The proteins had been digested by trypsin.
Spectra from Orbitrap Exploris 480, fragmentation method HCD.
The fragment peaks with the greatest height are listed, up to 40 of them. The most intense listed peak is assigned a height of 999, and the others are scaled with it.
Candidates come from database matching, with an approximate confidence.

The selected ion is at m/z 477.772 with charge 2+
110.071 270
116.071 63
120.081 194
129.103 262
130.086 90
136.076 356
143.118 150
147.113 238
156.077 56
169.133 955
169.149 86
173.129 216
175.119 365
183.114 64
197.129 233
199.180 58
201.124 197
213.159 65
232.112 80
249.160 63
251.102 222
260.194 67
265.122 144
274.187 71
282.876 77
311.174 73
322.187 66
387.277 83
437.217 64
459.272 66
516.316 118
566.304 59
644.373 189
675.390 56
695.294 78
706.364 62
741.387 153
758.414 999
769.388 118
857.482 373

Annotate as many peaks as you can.
175.119 -> y1 | 274.187 -> y2 | 387.277 -> y3 | 516.316 -> y4 | 644.373 -> y5 | 758.414 -> y6 | 857.482 -> y7 | 197.129 -> b2 | 311.174 -> b3 | 741.387 -> y6-NH3 | 169.133 -> a2 | 213.159 -> internal-IV

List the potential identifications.
PVNQEIVR [99%]